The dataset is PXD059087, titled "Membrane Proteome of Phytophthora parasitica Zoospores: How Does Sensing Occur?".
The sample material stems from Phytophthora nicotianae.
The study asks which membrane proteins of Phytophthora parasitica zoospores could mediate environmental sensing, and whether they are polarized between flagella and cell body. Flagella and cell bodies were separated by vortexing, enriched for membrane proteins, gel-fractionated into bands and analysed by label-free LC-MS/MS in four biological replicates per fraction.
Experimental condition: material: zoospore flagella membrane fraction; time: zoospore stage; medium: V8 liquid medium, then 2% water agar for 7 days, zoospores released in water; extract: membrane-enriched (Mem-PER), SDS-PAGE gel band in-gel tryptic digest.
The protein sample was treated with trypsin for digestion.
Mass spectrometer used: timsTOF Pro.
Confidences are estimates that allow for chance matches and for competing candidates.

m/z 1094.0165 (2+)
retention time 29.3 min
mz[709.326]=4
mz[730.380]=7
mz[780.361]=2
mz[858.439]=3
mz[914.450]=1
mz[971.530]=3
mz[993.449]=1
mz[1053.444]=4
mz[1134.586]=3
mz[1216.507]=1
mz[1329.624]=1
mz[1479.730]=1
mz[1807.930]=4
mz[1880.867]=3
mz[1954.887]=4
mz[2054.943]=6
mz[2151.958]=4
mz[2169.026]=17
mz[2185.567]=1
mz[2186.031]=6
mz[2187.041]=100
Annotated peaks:
ion	m/z
y7	709.326
b8	730.380
y8	780.361
b9	858.439
b10	971.530
y11	1053.444
b11	1134.586
y12	1216.507
y13	1329.624
b19-NH3	1880.867
b20	1954.887
parent	2187.041
Plausible peptides:
1. KADGSATVQLYSDAAC(+57.02)TSAGTL, 0.90
Modified residues: carbamidomethylation on C16; Monoisotopic mass: 2186.0161 Da; Matched intensity: 76%; Bond coverage: 7 of 21; Protein: Uncharacterized protein (L915_08515, W2GXD3); Residues: 1191-1212; Species: Phytophthora nicotianae; Neutral mass: 2186.018 Da; Specificity: one end was not made by the enzyme